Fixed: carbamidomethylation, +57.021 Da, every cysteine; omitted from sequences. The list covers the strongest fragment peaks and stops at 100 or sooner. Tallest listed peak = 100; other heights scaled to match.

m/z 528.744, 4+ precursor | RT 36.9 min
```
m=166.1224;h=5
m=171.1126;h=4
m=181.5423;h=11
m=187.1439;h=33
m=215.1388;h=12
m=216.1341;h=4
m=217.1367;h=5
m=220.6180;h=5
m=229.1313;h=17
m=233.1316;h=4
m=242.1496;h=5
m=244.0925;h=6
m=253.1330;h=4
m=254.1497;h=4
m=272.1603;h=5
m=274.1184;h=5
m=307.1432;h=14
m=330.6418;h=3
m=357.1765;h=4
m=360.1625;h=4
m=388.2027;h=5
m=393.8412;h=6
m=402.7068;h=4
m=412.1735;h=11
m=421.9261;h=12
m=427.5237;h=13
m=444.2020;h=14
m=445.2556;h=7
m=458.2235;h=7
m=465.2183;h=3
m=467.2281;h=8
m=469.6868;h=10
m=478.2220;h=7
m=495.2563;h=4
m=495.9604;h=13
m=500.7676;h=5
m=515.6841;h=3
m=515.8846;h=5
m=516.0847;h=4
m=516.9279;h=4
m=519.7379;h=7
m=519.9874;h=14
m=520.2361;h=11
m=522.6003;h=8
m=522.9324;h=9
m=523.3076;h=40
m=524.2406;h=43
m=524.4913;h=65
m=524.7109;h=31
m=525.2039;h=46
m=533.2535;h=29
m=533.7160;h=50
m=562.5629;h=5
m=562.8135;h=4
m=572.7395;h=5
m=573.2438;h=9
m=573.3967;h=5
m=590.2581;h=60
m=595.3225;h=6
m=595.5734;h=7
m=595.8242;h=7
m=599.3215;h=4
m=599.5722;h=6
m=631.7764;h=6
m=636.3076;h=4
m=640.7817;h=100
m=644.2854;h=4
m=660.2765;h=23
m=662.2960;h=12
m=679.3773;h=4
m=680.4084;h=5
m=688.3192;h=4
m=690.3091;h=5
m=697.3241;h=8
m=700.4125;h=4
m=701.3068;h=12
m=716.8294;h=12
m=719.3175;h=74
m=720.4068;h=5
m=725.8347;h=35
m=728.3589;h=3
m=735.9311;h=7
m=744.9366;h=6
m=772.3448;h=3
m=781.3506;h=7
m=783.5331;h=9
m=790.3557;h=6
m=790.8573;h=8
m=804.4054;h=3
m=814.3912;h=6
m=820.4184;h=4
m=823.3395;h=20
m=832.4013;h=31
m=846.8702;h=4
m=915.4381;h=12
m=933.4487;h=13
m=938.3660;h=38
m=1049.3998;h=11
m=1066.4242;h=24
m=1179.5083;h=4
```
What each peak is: 171.1126 = int. GL, 187.1439 = int. LT-CO, 215.1388 = int. LT, 216.1341 = b2, 242.1496 = int. LQ, 244.0925 = int. QD, 254.1497 = int. GLT-H2O, 272.1603 = int. GLT, 274.1184 = int. SW, 307.1432 = y2, 330.6418 = y5^2, 357.1765 = int. LQD, 360.1625 = b6^2, 393.8412 = y9^3, 412.1735 = y6^2, 427.5237 = y10^3, 444.2020 = y3, 458.2235 = b8-H2O^2, 465.2183 = y11^3, 467.2281 = b8^2, 469.6868 = y7^2, 520.2361 = int. LQDY, 524.2406 = precursor-H2O^4, 524.4913 = precursor-NH3^4, 524.7109 = y8-H2O^2, 525.2039 = y8-NH3^2, 533.2535 = b4, 533.7160 = y8^2, 573.2438 = y4, 590.2581 = y9^2, 631.7764 = y10-H2O^2, 636.3076 = b11-H2O^2, 640.7817 = y10^2, 644.2854 = b5-H2O, 660.2765 = y5, 662.2960 = b5, 688.3192 = y11-H2O^2, 697.3241 = y11^2, 701.3068 = b6-H2O, 716.8294 = y12-H2O^2, 719.3175 = b6, 725.8347 = y12^2, 781.3506 = y13-H2O^2, 790.3557 = y13^2, 790.8573 = y13^2 13C, 804.4054 = a7, 814.3912 = b7-H2O, 823.3395 = y6, 832.4013 = b7, 846.8702 = y14-H2O^2, 915.4381 = b8-H2O, 933.4487 = b8, 938.3660 = y7, 1049.3998 = y8-NH3, 1066.4242 = y8, 1179.5083 = y9
Likeliest peptide: KSWMEGLTLQDYSEHCK
Conf.: 99%
PTMs: only the fixed ones; Molecular formula: C91H138N24O30S2; Explained intensity: 76%; Backbone bonds with an ion: 13 of 16; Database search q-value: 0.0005; From protein: 26S proteasome non-ATPase regulatory subunit 14 (PSMD14, O00487); Protein positions: 223-239; Taxon: Homo sapiens; Measured neutral mass: 2110.947 Da; Order not fixed by the main ion series: K1-S2, W3-M4, C16-K17

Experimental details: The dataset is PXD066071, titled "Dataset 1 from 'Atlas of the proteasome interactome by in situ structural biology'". Biological source: Homo sapiens. Sample details: treatment: in situ SDA crosslinking with UV; fraction: SEC fraction 8. For digestion, trypsin was used. Tandem mass spectra were obtained on Orbitrap Eclipse.